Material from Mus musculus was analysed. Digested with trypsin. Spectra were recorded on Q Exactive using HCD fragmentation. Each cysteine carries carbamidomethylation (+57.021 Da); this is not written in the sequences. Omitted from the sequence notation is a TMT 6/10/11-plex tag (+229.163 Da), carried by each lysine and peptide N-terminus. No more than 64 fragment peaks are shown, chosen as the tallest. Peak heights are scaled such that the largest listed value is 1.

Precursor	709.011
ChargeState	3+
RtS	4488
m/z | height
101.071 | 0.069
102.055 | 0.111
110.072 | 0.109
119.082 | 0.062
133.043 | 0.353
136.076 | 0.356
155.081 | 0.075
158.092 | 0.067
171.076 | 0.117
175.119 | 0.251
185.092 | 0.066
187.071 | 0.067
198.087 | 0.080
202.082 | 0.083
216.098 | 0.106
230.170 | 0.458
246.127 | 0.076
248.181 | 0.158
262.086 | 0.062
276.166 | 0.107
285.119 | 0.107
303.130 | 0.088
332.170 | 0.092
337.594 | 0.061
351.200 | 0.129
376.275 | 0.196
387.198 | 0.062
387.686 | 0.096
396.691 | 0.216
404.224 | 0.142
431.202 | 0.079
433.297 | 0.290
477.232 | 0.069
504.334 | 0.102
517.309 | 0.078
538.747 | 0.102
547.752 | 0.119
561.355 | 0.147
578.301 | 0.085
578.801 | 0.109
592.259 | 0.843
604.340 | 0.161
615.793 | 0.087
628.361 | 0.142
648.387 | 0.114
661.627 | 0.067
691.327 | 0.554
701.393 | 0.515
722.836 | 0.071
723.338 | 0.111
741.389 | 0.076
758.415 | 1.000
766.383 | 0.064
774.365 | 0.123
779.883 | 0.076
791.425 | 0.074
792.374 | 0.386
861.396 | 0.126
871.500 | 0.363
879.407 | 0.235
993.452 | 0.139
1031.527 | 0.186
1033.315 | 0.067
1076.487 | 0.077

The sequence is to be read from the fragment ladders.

Taking the precursor at m/z 709.011 with its charge of 3+, we get a neutral mass of 2124.011 Da.

y series, reading in from the C-terminus, initial value water plus a proton (19.018):
y1 175.119: +156.101 = R
y2 276.166: +101.047 = T
y3 404.224: +128.058 = Q
y4 517.309: +113.085 = L/I
y5 604.340: +87.031 = S
y6 701.393: +97.053 = P
y7 758.415: +57.022 = G
y8 871.500: +113.085 = L/I
y9 1031.527: +160.027 = C(+57.02)
Final y -> MH+: 1093.49 = a stretch that the mass alone does not identify

b ladder as read from the N-terminus, with a proton (1.007) as the base:
b2 477.232: +476.225 = a gap that fits C(+57.02) + S, after taking off the terminal +229.16 (order open)
b3 592.259: +115.027 = D
b4 691.327: +99.068 = V
b5 792.374: +101.047 = T
b6 879.407: +87.033 = S
b7 993.452: +114.045 = N

Across the two ladders, b 993.452 to the complement of y 1031.527: 101.05 = T

So far the sequence reads {476.225}DVTSNTCLGPSLQTR, with masses in place of the unread parts. Read L as L or I.

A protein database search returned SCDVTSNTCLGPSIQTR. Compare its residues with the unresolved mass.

476.225: [+229.1629]-SC[+57.0215], 476.226 by calculation
The whole peptide comes to 2124.014 Da, against 2124.011 measured.

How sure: near certain, 99%
What each peak is: y7 = 758.415; b3 = 592.259; b4 = 691.327; y6 = 701.393; cleaved tag = 230.170; b5 = 792.374; y8 = 871.500; immonium C(cam) = 133.043; y1 = 175.119; b6 = 879.407; y9 = 1031.527; y5 = 604.340; y3 = 404.224; b7 = 993.452; y6²⁺ = 351.200; b6-H2O = 861.396; b5-H2O = 774.365; int TSN-H2O = 285.119; y2 = 276.166; int NT = 216.098; int TSN = 303.130; int SN = 202.082; int NT-H2O = 198.087; y4 = 517.309; b8-H2O = 1076.487; y7-NH3 = 741.389; int GP = 155.081; b2 = 477.232; immonium Q = 101.071; y1-NH3 = 158.092; int PS = 185.092; int TC = 262.086; y3-NH3 = 387.198